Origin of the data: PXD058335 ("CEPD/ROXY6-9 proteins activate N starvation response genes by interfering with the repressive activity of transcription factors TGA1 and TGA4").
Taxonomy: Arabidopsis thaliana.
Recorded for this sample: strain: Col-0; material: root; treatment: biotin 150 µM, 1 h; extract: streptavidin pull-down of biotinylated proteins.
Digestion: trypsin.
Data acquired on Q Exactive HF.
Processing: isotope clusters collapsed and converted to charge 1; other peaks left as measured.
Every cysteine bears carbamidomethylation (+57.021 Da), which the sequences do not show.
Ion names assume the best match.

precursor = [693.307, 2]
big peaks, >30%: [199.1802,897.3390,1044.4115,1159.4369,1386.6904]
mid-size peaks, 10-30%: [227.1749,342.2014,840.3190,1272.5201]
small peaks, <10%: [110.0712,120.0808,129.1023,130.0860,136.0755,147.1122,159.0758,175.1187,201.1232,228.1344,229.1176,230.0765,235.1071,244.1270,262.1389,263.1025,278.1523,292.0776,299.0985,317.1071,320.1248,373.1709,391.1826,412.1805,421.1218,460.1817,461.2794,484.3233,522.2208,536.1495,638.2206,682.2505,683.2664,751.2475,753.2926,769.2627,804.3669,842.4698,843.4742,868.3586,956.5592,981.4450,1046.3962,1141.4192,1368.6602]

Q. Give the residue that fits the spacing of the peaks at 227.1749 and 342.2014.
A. Measured gap 115.0265 versus residue mass 115.0269: a match to aspartate (D).

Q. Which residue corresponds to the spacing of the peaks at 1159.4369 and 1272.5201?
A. The residue matching the gap of 113.0832 is leucine or isoleucine (L/I), residue mass 113.0841.

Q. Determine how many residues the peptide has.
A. A total of 12 residues.

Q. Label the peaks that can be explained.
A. 147.11 = y1 | 262.14 = y2 | 391.18 = y3 | 522.22 = y4 | 682.25 = y5 | 753.29 = y6 | 840.32 = y7 | 897.34 = y8 | 1044.41 = y9 | 1159.44 = y10 | 1272.52 = y11 | 227.17 = b2 | 342.20 = b3 | 129.10 = y1-H2O | 130.09 = y1-NH3 | 244.13 = y2-H2O | 373.17 = y3-H2O | 1141.42 = y10-H2O | 199.18 = a2 | 159.08 = int. SA | 201.12 = int. ID-CO | 229.12 = int. ID | 235.11 = int. DF-CO | 263.10 = int. DF | 292.08 = int. CM | 320.12 = int. DFG | 421.12 = int. CME | 536.15 = int. CMED | 120.08 = imm. F

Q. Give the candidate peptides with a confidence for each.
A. IIDFGSACMEDK
Confidence: high
Not ruled out: none

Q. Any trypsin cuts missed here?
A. There are none.

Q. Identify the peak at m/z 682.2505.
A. m/z 682.2505 represents y5, namely the last 5 residues (CMEDK), charge 1+.